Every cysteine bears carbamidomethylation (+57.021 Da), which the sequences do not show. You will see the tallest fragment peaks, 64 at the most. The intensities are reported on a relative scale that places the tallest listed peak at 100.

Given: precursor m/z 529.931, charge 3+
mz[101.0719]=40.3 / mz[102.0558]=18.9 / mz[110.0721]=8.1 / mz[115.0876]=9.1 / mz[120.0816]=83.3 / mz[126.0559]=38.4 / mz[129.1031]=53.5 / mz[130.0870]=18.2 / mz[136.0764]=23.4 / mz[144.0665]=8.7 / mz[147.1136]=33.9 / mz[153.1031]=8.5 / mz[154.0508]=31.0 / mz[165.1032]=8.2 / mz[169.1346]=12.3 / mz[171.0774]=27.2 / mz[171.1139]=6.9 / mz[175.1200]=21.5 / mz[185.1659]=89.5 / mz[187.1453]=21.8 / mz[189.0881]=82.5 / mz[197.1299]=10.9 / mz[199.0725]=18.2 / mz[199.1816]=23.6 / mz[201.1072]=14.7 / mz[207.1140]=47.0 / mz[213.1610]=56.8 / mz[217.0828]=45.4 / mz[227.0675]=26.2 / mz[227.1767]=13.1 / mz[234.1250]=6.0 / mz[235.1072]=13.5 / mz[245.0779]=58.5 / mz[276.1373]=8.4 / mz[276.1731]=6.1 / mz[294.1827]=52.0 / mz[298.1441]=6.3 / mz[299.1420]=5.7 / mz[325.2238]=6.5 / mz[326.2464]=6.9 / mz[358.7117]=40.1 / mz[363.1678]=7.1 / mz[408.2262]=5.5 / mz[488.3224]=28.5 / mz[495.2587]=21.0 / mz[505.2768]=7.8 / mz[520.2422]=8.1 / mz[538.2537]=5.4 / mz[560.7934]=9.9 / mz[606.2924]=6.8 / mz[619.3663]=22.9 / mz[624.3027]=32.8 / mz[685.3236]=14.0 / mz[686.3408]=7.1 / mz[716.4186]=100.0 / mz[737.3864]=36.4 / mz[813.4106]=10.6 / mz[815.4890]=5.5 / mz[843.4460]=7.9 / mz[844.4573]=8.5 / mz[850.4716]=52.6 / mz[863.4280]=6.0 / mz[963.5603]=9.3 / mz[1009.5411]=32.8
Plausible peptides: {"SESFQPVKFEDFK": "confident, 99%"}
Mods: none
Elemental formula: C74H106N16O23
Calculated monoisotopic mass: 1586.7617 Da
Matched intensity: 36%
Bond coverage: 7 of 12
Precursor neutral mass: 1586.771 Da
Peak assignments: [(101.0719, "immonium Q"), (102.0558, "immonium E"), (120.0816, "immonium F"), (129.1031, "y1-18"), (130.0870, "y1-17"), (147.1136, "y1"), (189.0881, "a2"), (199.0725, "b2-18"), (217.0828, "b2"), (276.1731, "y2-18"), (294.1827, "y2"), (325.2238, "int PVK"), (363.1678, "int SFQ"), (505.2768, "y8^2"), (520.2422, "y4-18"), (538.2537, "y4"), (560.7934, "y9-17^2"), (685.3236, "y5"), (813.4106, "y6"), (1009.5411, "y8")]
Another precursor seems to contribute: EDVPMSILR, charge 2, m/z 530.28; its peaks: y1 175.1200, b2 245.0779, y4 488.3224, y5 619.3663, y6 716.4186, y7 815.4890

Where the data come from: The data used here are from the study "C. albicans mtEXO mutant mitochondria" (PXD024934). The analysed material came from Candida albicans. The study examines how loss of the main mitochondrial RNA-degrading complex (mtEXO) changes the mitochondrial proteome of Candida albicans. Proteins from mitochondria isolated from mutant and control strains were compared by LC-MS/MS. The sample: material: isolated mitochondria; extract: FASP trypsin digest. Protein cleavage by trypsin. Acquisition: HCD on LTQ Orbitrap Elite.